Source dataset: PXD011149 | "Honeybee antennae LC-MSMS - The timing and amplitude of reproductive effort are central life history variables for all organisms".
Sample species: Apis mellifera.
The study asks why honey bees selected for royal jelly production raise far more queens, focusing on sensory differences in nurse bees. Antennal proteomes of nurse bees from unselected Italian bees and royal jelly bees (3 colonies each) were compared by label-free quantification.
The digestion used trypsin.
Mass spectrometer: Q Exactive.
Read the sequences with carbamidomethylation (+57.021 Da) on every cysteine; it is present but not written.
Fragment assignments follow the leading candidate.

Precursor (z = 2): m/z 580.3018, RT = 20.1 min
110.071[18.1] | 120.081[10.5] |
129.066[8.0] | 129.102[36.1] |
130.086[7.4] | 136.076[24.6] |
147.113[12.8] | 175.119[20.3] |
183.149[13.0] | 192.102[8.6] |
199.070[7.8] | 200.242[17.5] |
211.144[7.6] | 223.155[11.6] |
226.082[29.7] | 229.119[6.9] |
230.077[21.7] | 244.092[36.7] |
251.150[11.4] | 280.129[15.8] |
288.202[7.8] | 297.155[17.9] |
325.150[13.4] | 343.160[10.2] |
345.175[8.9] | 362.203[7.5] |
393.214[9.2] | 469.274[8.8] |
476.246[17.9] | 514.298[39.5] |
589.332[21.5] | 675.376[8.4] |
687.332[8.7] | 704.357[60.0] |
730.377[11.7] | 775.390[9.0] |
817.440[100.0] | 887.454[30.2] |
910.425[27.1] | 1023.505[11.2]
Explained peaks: 147.113 is y_1; 362.203 is y_3; 476.246 is y_4; 589.332 is y_5; 704.357 is y_6; 817.440 is y_7; 244.092 is b_2; 343.160 is b_3; 129.102 is y_1-H2O; 130.086 is y_1-NH3; 345.175 is y_3-NH3; 687.332 is y_6-NH3; 226.082 is b_2-H2O; 325.150 is b_3-H2O; 229.119 is int ID
Rank 1: ENVIDLNQSK
Reliability: confident
Chemical formula: C48H82N14O19
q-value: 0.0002
Organism: Apis mellifera
Neutral mass: 1158.589 Da